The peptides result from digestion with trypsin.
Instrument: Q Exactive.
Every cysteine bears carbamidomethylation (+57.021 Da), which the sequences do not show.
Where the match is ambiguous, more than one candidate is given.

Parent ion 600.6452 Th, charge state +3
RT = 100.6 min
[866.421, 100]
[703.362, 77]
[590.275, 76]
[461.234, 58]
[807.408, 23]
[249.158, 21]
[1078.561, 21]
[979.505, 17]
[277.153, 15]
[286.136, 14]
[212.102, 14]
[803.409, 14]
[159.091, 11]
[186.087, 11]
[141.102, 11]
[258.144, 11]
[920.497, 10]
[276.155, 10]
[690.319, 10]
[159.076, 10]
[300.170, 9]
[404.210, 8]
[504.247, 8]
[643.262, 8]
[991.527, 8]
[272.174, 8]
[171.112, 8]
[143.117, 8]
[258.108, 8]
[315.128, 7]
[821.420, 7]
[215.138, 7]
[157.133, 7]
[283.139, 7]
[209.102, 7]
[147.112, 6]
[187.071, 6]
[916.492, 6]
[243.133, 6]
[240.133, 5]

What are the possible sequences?
LWTGYSLLYLEGQEK - 0.99

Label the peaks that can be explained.
866.421 -> y7 | 703.362 -> y6 | 590.275 -> y5 | 461.234 -> y4 | 249.158 -> LY-CO internal | 979.505 -> y8 | 277.153 -> LY internal | 803.409 -> b7-H2O | 159.091 -> imm(W) | 186.087 -> GQ internal | 258.144 -> y2-H2O | 276.155 -> y2 | 690.319 -> b6-H2O | 159.076 -> TG internal | 300.170 -> b2 | 404.210 -> y3 | 272.174 -> a2 | 258.108 -> QE internal | 315.128 -> EGQ internal | 821.420 -> b7 | 215.138 -> LE-CO internal | 147.112 -> y1 | 187.071 -> EG internal | 916.492 -> b8-H2O | 243.133 -> LE internal